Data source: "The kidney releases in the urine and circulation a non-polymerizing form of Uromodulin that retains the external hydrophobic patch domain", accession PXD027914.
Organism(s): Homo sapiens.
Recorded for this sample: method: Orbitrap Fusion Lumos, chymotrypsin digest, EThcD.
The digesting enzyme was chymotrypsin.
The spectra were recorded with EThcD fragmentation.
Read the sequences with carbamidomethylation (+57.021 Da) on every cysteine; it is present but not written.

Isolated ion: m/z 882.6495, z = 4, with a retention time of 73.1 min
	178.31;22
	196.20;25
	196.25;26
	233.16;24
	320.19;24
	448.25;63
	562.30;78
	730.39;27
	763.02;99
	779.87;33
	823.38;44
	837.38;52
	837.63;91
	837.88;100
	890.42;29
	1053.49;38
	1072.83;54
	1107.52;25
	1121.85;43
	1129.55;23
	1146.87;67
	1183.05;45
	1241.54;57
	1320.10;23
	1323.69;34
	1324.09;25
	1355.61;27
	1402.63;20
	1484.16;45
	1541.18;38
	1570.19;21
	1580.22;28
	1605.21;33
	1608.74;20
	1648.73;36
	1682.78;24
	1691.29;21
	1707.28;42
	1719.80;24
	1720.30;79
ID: KSSAGNAPCSPCPARSHAPNPAAPVCPCLEGFY
Chance of being right: 90%
Modifications: only the fixed ones | Matched intensity: 52% | Protein: Ephrin type-B receptor 6 (EPHB6, O15197)
What each peak is:
	178.31;22 "?"
	196.20;25 "?"
	196.25;26 "?"
	233.16;24 "c2"
	320.19;24 "c3"
	448.25;63 "c5"
	562.30;78 "c6"
	730.39;27 "c8"
	763.02;99 "b23+++"
	779.87;33 "c15++"
	823.38;44 "c16++"
	837.38;52 "?"
	837.63;91 "?"
	837.88;100 "?"
	890.42;29 "c9"
	1053.49;38 "?"
	1072.83;54 "c31+++"
	1107.52;25 "y20++"
	1121.85;43 "c32+++"
	1129.55;23 "?"
	1146.87;67 "?"
	1183.05;45 "?"
	1241.54;57 "y10"
	1320.10;23 "z24++"
	1323.69;34 "?"
	1324.09;25 "?"
	1355.61;27 "?"
	1402.63;20 "c14"
	1484.16;45 "z27++"
	1541.18;38 "z28++"
	1570.19;21 "?"
	1580.22;28 "c30++"
	1605.21;33 "z30++"
	1608.74;20 "c31++"
	1648.73;36 "z31++"
	1682.78;24 "?"
	1691.29;21 "?"
	1707.28;42 "?"
	1719.80;24 "?"
	1720.30;79 "?"